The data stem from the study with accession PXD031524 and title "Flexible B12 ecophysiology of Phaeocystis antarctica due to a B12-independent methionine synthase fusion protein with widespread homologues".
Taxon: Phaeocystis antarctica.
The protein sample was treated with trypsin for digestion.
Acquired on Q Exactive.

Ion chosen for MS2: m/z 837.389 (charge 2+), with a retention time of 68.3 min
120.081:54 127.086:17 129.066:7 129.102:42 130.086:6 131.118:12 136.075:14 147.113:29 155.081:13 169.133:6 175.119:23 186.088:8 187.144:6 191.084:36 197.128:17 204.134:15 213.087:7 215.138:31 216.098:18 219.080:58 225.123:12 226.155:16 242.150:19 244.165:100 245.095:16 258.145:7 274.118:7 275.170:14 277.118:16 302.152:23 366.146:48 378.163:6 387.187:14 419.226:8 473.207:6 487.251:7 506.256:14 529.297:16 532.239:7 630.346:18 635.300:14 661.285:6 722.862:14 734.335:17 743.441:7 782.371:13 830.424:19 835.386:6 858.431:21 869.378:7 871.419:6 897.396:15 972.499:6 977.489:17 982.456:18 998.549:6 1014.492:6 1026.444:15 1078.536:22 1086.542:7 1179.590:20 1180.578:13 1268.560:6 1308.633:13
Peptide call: M[Oxidation]AFETTFAETGLDPK
Certainty: 99%
Modifications: oxidation on M1 | Molecular formula: C74H112N16O26S | Monoisotopic mass: 1672.7654 Da | Explained intensity: 55% | Cleavages seen: 10 of 14 | Neutral mass: 1672.763 Da
Ion assignments:
y2: 244.165
b2: 219.080
F immonium: 120.081
b3: 366.146
y1-H2O: 129.102
a2: 191.084
y1: 147.113
b3-CH4SO: 302.152
y10: 1078.536
y11: 1179.590
y8: 830.424
y6: 630.346
y9: 977.489
y2-H2O: 226.155
internal FE: 277.118
y5: 529.297
internal TGLD: 387.187
b2-CH4SO: 155.081
y12: 1308.633
b5-CH4SO: 532.239
internal DP: 213.087
internal FET: 378.163
y1-NH3: 130.086
Probable second peptide in the scan: EIETYHNLLEGGQEDFESSGAGK (3+, m/z 837.39): y2 204.134, y3 275.170, y5 419.226, y6 506.256, y7 635.300, y8 782.371, y9 897.396